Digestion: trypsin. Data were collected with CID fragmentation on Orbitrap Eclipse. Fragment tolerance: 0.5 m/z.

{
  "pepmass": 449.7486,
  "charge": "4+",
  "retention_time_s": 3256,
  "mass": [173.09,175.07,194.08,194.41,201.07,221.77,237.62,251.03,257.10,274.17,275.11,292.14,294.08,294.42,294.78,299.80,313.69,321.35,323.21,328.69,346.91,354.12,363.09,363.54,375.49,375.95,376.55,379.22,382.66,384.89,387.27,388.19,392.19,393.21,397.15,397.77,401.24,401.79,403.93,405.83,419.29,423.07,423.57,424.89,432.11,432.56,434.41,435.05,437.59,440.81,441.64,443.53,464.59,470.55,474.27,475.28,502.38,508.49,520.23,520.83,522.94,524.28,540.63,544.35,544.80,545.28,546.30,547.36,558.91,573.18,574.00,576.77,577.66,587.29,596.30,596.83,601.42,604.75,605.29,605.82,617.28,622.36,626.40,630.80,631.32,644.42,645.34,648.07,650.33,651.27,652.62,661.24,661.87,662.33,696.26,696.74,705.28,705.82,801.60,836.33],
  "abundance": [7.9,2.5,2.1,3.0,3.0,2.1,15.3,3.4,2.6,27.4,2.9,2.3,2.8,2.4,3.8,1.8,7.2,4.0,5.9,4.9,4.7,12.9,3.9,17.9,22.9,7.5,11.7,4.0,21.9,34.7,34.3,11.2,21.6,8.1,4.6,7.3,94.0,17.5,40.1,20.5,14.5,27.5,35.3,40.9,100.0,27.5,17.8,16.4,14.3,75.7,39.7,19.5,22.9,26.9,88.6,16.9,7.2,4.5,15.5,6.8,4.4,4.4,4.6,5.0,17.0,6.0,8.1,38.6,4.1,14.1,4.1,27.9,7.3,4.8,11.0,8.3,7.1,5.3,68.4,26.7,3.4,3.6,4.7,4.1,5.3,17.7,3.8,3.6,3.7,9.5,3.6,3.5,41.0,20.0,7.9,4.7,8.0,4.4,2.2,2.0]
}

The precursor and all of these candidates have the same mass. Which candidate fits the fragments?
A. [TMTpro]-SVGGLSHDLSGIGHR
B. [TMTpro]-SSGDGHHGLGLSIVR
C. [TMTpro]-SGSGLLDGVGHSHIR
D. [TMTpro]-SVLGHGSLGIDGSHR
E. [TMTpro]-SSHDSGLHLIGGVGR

Pick B, [TMTpro]-SSGDGHHGLGLSIVR.

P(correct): 99%
Assigned peaks: y(4)+ 474.27 | b(10)++ 605.29 | b(11)++ 661.87 | b(10)+++ 403.93 | b(6)++ 423.57 | b(9)+++ 384.89 | y(3)+ 387.27 | b(9)++ 576.77 | y(2)+ 274.17 | y(11)+++ 382.66 | b(1)+ 392.19 | y(6)+ 644.42 | y(10)++ 544.80 | y(4)+ M+1 475.28 | b(8)++ 520.23 | y(4)++ 237.62 | y(11)++ 573.18 | y(3)+ M+1 388.19 | b(10)-H2O++ 596.30 | b(4)+ 651.27 | b(1)+ M+1 393.21 | y(5)+ 587.29 | y(6)+ M+1 645.34 | y(1)+ 175.07